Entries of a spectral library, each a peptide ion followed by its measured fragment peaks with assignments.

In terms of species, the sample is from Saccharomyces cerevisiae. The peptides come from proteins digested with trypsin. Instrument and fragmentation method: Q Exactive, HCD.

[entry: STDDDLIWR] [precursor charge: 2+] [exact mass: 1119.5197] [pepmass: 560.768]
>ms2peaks
120.080  22
129.102  18
136.075  13
143.081  34
159.091  5 "immonium W"
161.091  35 "a2"
171.075  23 "b2-H2O"
175.118  27 "y1"
181.082  4
189.085  28 "b2"
201.122  4
213.041  13
215.020  5
215.036  3
229.035  4
231.060  4 "int(DD)"
244.165  5
271.113  4
286.101  4 "b3-H2O"
313.160  31
327.143  3
344.169  18 "y2-NH3"
346.087  5 "int(DDD)"
361.196  31 "y2"
459.168  4 "int(DDDL)"
474.280  32 "y3"
498.142  5
517.248  3 "y8²⁺"
541.910  3
542.295  3
542.910  3
543.230  4
543.903  5
577.929  21
579.924  41
587.363  39 "y4"
618.853  3
702.390  35 "y5"
817.414  26 "y6"
932.441  100 "y7"
Reliability: 0.99